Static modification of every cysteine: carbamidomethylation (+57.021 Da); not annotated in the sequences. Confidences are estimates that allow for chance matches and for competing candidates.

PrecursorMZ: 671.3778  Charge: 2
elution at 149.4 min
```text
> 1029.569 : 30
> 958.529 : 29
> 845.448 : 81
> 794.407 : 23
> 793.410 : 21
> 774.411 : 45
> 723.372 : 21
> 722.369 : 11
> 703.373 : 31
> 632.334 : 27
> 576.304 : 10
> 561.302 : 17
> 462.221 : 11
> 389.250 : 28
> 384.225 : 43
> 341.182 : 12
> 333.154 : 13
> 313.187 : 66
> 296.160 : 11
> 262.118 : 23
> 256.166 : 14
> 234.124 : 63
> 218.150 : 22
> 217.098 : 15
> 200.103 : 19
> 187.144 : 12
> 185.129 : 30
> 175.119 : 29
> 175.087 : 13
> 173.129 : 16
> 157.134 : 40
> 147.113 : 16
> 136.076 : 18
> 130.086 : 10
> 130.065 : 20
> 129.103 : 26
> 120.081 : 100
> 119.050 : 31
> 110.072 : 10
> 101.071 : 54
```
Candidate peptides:
1. ALQAIAAAAGDTLR (99%)
Intensity explained: 53%; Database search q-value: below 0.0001; From protein: Histidinol-phosphate aminotransferase 1 (hisC1, Q7WHN5); Location: 42-55
Labelled peaks: 101.07 (imm. Q) | 157.13 (a2) | 175.12 (y1) | 185.13 (b2) | 200.10 (internal QA) | 256.17 (internal AIA) | 296.16 (b3-NH3) | 313.19 (b3) | 384.23 (b4) | 389.25 (y3) | 561.30 (y5) | 632.33 (y6) | 703.37 (y7) | 774.41 (y8) | 845.45 (y9) | 958.53 (y10) | 1029.57 (y11)

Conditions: The biological source of the sample is Bordetella bronchiseptica. The sample: material: cells; medium: Stainer-Scholte medium. Proteins were digested with trypsin. Instrument = Q Exactive.